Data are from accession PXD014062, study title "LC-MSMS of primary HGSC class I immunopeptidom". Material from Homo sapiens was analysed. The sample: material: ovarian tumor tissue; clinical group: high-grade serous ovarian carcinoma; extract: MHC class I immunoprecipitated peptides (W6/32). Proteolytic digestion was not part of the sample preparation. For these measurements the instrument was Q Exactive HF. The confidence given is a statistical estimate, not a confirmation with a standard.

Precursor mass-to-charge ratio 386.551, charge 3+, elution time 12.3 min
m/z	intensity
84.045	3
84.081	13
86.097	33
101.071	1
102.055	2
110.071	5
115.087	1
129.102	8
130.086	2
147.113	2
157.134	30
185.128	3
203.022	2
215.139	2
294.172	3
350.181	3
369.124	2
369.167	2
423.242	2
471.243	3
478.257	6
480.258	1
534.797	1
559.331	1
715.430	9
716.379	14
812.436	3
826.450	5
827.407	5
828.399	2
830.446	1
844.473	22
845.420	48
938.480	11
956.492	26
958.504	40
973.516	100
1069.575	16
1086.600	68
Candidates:
1) ALEERQRQK, 0.99
Calculated mass: 1156.6313 Da; Intensity explained: 69%; Organism: Homo sapiens; Stretches of unproven order: Q6-Q8
Marked peaks:
mz,ion
84.045,immonium E-H2O
84.081,immonium K-NH3
86.097,immonium L/I
101.071,immonium Q
102.055,immonium E
129.102,y1-H2O
130.086,y1-NH3
147.113,y1
157.134,a2
185.128,b2
478.257,y7-H2O^2+
534.797,y8-H2O^2+
559.331,y4
715.430,y5
844.473,y6
956.492,y7-NH3
973.516,y7
1069.575,y8-NH3
1086.600,y8